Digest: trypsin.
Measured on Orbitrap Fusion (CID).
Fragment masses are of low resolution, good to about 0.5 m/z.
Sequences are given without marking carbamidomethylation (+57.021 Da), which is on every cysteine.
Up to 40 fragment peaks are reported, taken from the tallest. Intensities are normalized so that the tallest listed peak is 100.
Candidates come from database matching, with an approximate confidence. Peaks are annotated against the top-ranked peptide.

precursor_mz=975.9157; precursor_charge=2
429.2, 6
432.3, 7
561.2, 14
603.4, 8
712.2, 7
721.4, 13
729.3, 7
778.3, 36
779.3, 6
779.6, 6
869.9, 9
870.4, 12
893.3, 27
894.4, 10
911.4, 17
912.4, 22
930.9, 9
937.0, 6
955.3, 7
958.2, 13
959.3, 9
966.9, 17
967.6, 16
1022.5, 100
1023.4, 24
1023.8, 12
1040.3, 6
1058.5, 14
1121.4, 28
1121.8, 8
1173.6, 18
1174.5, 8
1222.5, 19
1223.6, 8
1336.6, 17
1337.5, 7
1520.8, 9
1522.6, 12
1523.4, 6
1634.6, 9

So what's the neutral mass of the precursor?
1949.817 Da; that is (m/z − 1.00728) times 2.

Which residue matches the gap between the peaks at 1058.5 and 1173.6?
The residue mass of aspartate (D) is 115.0, which matches the gap of 115.1.

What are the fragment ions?
y4 432.3; y6 +CE 721.4; y7 +G 778.3; y8 +D 893.3; y9 +E 1022.5; y10 +V 1121.4; y11 +T 1222.5; y12 +N 1336.6; y14 +GE 1522.6; y16 2+ +TD 869.9; b4 429.2; b7 +GEN 729.3; b10 +TVE 1058.5; b11 +D 1173.6; b15 1634.6; b7-NH3 712.2; b9-H2O 911.4; b9-NH3 912.4; y5 or y10 2+ 561.2; p-H2O 2+ 966.9; y7 isotope 779.3; y8 isotope 894.4; y9 isotope 1023.4; b11 isotope 1174.5; y11 isotope 1223.6; y12 isotope 1337.5; y14 isotope 1523.4

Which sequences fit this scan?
{"VLTDGENTVEDGCEDAAR": 0.99}

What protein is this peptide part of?
VWFA domain-containing protein (AB1Y20_022364, A0AB34JIT0), residues 144 to 161.

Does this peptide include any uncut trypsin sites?
Missed cleavages: none.